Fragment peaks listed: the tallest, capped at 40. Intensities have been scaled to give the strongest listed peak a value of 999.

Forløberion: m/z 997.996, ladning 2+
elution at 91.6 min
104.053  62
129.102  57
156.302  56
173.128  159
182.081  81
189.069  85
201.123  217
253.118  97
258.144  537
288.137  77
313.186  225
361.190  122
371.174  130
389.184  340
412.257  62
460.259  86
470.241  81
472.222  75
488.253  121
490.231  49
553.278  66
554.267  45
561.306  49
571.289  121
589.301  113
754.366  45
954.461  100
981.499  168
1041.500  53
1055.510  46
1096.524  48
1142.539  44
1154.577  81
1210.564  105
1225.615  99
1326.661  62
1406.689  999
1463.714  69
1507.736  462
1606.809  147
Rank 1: SLGMVTPVNDLRGSDSIAY
Confidence in the match: very strong
Theoretical neutral mass: 1993.9779 Da; Bonds covered: 10 of 18; Protein match: Alpha-adducin (ADD1, P35611); Position in protein: 120-138; Observed mass: 1993.977 Da; Residues whose order the peaks leave open: S1-L2, P7-V8, L11-I17
Fragment annotation: y1 +Y (182.081), y2 +A (253.118), y9 (981.499), y10 +D (1096.524), y11 +N (1210.564), y13 +PV (1406.689), y14 +T (1507.736), y14 2+ (754.366), y15 +V (1606.809), b2 +SL (201.123), b3 +G (258.144), b4 +M (389.184), b5 +V (488.253), b6 +T (589.301), b4-H2O (371.174), b5-H2O (470.241), b6-H2O (571.289), a2 (173.128), a4 (361.190), a5 (460.259), a6 (561.306), int. GM (189.069), int. GMV (288.137), immonium M (104.053)

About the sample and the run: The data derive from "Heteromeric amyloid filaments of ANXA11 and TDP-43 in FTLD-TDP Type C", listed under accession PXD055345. The origin of the sample is Homo sapiens. Recorded for this sample: material: prefrontal cortex, sarkosyl-insoluble filament extract; clinical group: FTLD-TDP type C; extract: sarkosyl-insoluble, chymotrypsin digest; fraction: 4. Enzyme: chymotrypsin. Measured on Q Exactive Plus (HCD).